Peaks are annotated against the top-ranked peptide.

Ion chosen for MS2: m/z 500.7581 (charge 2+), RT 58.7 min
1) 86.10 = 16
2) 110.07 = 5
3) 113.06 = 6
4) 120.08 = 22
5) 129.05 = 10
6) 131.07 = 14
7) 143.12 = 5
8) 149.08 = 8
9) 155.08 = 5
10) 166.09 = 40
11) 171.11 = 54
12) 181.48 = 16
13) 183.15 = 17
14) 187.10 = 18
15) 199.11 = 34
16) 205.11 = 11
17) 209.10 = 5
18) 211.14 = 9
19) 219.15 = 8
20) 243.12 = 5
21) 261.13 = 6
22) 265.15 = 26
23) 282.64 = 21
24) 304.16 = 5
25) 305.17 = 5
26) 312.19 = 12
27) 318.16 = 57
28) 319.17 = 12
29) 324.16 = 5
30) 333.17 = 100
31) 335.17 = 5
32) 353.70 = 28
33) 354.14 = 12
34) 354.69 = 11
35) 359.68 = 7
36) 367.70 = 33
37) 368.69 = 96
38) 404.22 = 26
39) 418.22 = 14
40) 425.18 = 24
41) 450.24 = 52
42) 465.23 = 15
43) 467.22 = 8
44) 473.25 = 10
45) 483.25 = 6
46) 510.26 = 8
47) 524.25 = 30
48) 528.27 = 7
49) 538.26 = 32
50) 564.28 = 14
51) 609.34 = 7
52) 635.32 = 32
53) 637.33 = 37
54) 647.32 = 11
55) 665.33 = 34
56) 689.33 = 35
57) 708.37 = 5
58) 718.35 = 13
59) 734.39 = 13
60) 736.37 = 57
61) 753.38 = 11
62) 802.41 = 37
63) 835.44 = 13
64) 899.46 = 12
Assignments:
mz,ion
86.10,L/I immonium
110.07,H immonium
120.08,F immonium
166.09,y1
171.11,a2
183.15,internal-PI-CO
199.11,b2
209.10,internal-HA
211.14,internal-PI
265.15,y2
312.19,b3
324.16,b6-H2O++
333.17,b6++
354.14,internal-SEH
359.68,b7-H2O++
368.69,b7++
418.22,b8++
425.18,internal-SEHA
450.24,y8++
467.22,internal-ISEH
473.25,y4
510.26,b5-H2O
528.27,b5
564.28,internal-PISEH
635.32,internal-PISEHA
637.33,a6
647.32,b6-H2O
665.33,b6
689.33,y6
708.37,a7
718.35,b7-H2O
736.37,b7
802.41,y7
835.44,b8
899.46,y8
Leading candidate: TPISEHAVF
Confidence in the match: very high, 99%
Calculated mass: 999.5025 Da
Precursor mass error: -0.9 ppm
Bonds covered: 7 of 8
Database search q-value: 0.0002
Measured neutral mass: 999.502 Da
Order taken from the database: S4-E5

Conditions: This sample is of Homo sapiens origin. Experimental condition: strain: HEK293T; material: cells; genotype: overexpression of FLAG-tagged LARS; extract: anti-FLAG affinity purification, in-gel digest of LARS band. The protease here was trypsin. The instrument in this experiment was Orbitrap Eclipse.